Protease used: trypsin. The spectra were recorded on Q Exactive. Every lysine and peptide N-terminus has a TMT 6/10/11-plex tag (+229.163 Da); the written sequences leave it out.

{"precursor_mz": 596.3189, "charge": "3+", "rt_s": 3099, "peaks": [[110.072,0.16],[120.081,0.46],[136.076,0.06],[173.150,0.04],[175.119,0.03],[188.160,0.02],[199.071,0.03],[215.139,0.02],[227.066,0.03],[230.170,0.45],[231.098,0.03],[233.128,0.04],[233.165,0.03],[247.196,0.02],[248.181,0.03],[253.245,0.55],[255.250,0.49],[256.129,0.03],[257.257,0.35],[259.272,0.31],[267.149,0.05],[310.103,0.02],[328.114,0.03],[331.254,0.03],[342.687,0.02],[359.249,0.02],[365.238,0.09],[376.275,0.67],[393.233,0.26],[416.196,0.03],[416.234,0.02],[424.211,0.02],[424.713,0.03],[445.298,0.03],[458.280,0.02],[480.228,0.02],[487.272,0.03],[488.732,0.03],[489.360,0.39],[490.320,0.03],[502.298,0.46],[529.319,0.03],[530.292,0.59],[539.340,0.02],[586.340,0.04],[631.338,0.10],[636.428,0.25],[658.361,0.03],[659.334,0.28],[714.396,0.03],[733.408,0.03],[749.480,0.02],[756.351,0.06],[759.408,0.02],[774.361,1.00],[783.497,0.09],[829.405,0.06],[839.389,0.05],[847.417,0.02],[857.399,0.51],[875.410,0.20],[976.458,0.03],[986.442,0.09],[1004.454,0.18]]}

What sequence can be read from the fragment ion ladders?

Precursor (3+) at m/z 596.3189: neutral mass 1785.935 Da.

y ladder, read from the C-terminal end, beginning with water plus a proton (19.018):
y1 376.275: +357.257 = K(+229.16)
y2 489.360: +113.085 = L/I
y3 636.428: +147.068 = F
y4 783.497: +147.069 = F
Taking the last y ion from MH+ leaves 1003.45 = a gap (residues unknown)

b-ion ladder, read starting at the N-terminus, from a single proton (1.007):
b1 393.233: +392.226 = Y with the terminal +229.16
b2 530.292: +137.059 = H
b3 659.334: +129.042 = E
b4 774.361: +115.027 = D
b5 875.410: +101.049 = T
b6 1004.454: +129.044 = E

Sequence matched: YHEDTEFFIK (theoretical mass 1785.934 Da). The masses do not tell L from I, so that choice is not read from the ladders.

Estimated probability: 99%
Interpreted peaks:
b4	774.361
y1	376.275
b2	530.292
b5-H2O	857.399
a2	502.298
immonium F	120.081
cleaved tag	230.170
y2	489.360
b3	659.334
b1	393.233
y3	636.428
b5	875.410
b6	1004.454
immonium H	110.072
a3	631.338
y4	783.497
a1	365.238
b6-H2O	986.442
b4-H2O	756.351
immonium Y	136.076
int TE	231.098
a6	976.458
a5	847.417
y1-NH3	359.249